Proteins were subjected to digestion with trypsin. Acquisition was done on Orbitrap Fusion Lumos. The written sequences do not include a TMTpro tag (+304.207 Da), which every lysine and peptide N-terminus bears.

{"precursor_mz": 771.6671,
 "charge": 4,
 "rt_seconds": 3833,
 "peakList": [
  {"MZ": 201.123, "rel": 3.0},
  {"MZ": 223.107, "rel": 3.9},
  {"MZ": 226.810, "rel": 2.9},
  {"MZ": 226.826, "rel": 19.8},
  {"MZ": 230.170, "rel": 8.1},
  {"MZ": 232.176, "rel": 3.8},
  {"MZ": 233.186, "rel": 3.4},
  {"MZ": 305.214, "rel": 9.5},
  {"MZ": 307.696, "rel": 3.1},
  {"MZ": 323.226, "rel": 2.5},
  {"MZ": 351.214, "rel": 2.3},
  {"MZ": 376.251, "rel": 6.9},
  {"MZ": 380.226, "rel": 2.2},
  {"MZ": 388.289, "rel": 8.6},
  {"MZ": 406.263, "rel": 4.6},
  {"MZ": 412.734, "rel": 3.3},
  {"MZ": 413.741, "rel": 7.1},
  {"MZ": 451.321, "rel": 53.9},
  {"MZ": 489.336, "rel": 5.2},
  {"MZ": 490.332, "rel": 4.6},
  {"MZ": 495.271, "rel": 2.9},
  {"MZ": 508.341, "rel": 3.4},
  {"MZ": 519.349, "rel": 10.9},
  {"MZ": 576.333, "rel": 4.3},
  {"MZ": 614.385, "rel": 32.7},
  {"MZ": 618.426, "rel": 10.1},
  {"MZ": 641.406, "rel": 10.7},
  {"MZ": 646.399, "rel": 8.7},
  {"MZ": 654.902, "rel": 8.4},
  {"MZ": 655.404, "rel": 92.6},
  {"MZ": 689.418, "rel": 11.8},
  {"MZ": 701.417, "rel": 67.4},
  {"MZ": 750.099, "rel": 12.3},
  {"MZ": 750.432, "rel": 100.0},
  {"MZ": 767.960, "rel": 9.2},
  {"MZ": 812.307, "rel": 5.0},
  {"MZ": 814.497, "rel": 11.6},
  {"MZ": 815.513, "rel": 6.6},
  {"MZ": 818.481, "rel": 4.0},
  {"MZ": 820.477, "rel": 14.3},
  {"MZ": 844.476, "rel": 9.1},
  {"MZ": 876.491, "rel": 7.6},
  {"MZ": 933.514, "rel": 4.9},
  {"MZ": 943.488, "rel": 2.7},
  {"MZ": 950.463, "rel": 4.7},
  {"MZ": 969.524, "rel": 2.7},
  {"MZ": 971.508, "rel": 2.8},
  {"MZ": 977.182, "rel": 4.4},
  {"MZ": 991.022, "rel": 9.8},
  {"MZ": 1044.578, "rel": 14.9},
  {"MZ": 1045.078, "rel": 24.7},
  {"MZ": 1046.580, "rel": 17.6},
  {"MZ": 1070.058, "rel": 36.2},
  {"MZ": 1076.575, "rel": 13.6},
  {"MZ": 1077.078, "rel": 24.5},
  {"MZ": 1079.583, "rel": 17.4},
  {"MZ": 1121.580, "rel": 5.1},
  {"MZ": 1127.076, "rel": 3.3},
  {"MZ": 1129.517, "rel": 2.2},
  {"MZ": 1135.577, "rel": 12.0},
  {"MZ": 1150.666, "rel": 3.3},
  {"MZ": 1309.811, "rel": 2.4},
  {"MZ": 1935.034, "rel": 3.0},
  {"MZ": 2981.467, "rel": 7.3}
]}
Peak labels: 201.123: int IS | 305.214: intact tag | 307.696: y2++ | 351.214: y3++ | 406.263: b1 | 451.321: y1 | 490.332: int GK | 519.349: b2 | 614.385: y2 | 646.399: b7-H2O++ | 655.404: b7++ | 701.417: y3 | 767.960: b9++ | 814.497: y4 | 818.481: b10++ | 820.477: b5 | 933.514: b12++ | 991.022: b13++ | 1070.058: b15++ | 1127.076: b16-NH3++ | 1135.577: b16++ | 1309.811: b7
Best match: TIVSDGKPQTDN[+0.9840]DTGMISYK (favoured)
Observed mass: 3082.639 Da